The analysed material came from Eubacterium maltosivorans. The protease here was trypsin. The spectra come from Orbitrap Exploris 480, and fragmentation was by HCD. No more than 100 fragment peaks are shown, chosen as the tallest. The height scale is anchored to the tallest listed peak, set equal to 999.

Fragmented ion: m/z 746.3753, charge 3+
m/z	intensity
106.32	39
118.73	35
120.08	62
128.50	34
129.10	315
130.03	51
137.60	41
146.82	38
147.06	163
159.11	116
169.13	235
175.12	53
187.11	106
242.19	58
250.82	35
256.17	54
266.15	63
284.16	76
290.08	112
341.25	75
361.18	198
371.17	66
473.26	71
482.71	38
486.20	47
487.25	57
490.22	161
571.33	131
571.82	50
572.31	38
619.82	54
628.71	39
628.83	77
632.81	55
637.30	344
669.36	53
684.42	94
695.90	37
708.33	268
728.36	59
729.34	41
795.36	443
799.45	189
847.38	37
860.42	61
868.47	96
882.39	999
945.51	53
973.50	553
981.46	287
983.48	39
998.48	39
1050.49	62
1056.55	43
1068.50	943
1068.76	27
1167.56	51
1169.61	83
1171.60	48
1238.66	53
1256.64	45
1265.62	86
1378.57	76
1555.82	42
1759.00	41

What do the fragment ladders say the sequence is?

With m/z 746.3753 and charge 3+, the precursor has a neutral mass of 2236.104 Da.

Reading the y ions from the C-terminus, with water plus a proton (19.018) as the start:
y1 175.12: +156.10 = R
y? 361.18: +186.06 = a gap that could be W, or A + D, or E + G
y? 490.22: +129.04 = E
y? 637.30: +147.08 = F
y? 708.33: +71.03 = A
y? 795.36: +87.03 = S
y? 882.39: +87.03 = S
y? 981.46: +99.07 = V
y? 1068.50: +87.04 = S
y? 1167.56: +99.06 = V
The last y ion falls 1069.55 short of MH+, which corresponds to residues not identified by this step

From the N-terminus, the b series, with one proton (1.007) as its origin:
b2 242.19: +241.18 = a gap that could be K + L/I
b3 341.25: +99.06 = V
b? 684.42: +343.17 = residues not identified by this step
b? 799.45: +115.03 = D
b? 973.50: +174.05 = a gap that could be A + C, or S + S
b? 1169.61: +196.11 = a gap that could be P + V
b? 1256.64: +87.03 = S

The complement of y 1167.56 lies 97.06 from b 973.50: P

Reading, N- to C-terminus: <gap 241.18>V<gap 343.17>D<gap 174.05>PVSVSSAFE<gap 186.06>R (unresolved stretches are given as masses).

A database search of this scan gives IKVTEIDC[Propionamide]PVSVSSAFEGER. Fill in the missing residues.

IK weighs 241.179, for the gap of 241.18.
TEI weighs 343.174, for the gap of 343.17.
C[Propionamide] weighs 174.046, for the gap of 174.05.
GE weighs 186.064, for the gap of 186.06.
Its calculated mass is 2236.105 Da, and the precursor gives 2236.104.

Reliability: good
Annotated peaks:
- 882.39: y8
- 1068.50: y10
- 973.50: b8
- 795.36: y7
- 637.30: y5
- 981.46: y9
- 708.33: y6
- 361.18: y3
- 799.45: b7
- 490.22: y4
- 159.11: internal-VS-CO
- 290.08: internal-DC[Propionamide]
- 187.11: internal-VS
- 684.42: b6
- 1169.61: b10
- 628.83: b11++
- 284.16: internal-PVS
- 341.25: b3
- 371.17: internal-C[Propionamide]PV
- 266.15: internal-PVS-H2O
- 120.08: imm(F)
- 1050.49: y10-H2O
- 242.19: b2
- 487.25: b8++
- 632.81: y12++
- 619.82: b11-H2O++
- 1238.66: b11-H2O
- 669.36: b12-H2O++
- 175.12: y1
- 1167.56: y11
- 486.20: internal-DC[Propionamide]PV
- 1256.64: b11
- 998.48: y18++
- 482.71: y9-NH3++